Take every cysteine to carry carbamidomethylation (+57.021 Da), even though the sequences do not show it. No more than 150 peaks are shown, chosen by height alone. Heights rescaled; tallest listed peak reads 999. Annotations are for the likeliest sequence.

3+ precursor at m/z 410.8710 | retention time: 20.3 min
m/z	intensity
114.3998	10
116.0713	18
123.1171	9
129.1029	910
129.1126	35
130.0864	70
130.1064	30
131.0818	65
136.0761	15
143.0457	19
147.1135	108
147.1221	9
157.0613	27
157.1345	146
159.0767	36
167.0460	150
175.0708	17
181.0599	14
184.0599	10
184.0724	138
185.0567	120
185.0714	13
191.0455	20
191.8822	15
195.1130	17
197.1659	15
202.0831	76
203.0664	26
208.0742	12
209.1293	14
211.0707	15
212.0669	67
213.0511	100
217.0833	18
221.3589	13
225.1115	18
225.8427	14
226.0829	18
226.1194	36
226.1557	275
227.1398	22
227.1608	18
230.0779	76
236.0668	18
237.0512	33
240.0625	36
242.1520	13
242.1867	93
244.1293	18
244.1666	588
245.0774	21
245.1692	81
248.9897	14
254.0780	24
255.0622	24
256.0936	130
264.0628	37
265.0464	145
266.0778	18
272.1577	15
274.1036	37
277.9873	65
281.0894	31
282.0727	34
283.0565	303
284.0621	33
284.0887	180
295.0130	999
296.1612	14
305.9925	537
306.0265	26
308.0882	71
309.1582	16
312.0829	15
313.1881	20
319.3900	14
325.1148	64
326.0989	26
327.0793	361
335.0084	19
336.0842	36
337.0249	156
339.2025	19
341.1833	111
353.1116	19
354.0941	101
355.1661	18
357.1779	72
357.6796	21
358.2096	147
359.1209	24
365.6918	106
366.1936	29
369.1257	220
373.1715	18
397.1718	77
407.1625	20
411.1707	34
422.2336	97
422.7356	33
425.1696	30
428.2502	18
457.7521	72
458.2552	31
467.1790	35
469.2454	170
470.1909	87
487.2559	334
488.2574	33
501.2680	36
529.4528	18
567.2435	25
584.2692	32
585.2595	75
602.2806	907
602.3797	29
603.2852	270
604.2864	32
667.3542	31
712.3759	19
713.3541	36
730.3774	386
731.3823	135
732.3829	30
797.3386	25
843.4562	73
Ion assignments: 129.1029 -> y1-H2O+; 130.0864 -> y1-NH3+; 130.1064 -> y1-H2O+ iso1; 147.1135 -> y1+; 202.0831 -> a2+; 212.0669 -> b2-H2O+; 213.0511 -> b2-NH3+; 226.1557 -> y2-H2O+; 227.1398 -> y2-NH3+; 227.1608 -> y2-H2O+ iso1; 230.0779 -> b2+; 244.1293 -> y4++; 244.1666 -> y2+; 245.1692 -> y2+ iso1; 256.0936 -> DSA-H2O internal; 274.1036 -> DSA internal; 341.1833 -> y3-NH3+; 357.1779 -> y6-NH3++; 357.6796 -> y6-NH3++ iso1; 358.2096 -> y3+; 359.1209 -> DEN internal; 365.6918 -> y6++; 366.1936 -> y6++ iso1; 373.1715 -> KDE internal; 422.2336 -> y7++; 422.7356 -> y7++ iso1; 428.2502 -> ALKD internal; 457.7521 -> y8++; 458.2552 -> y8++ iso1; 469.2454 -> y4-H2O+; 487.2559 -> y4+; 488.2574 -> y4+ iso1; 501.2680 -> y9++; 584.2692 -> y5-H2O+; 585.2595 -> y5-NH3+; 602.2806 -> y5+; 603.2852 -> y5+ iso1; 604.2864 -> y5+ iso2; 713.3541 -> y6-NH3+; 730.3774 -> y6+; 731.3823 -> y6+ iso1; 732.3829 -> y6+ iso2; 843.4562 -> y7+
Match: NDSALKDENPK, near certain, 99%
Mods: none | Calculated monoisotopic mass: 1229.5888 Da | Error: +1.9 ppm | Bonds covered: 9 of 10 | Protein: Isoamyl acetate-hydrolyzing esterase 1 homolog (IAH1, Q2TAA2) | Residues: 89-99 | Species: Homo sapiens | Order not fixed by the main ion series: N1-D2

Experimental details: The sample under study is from Homo sapiens. Fragmentation method: HCD.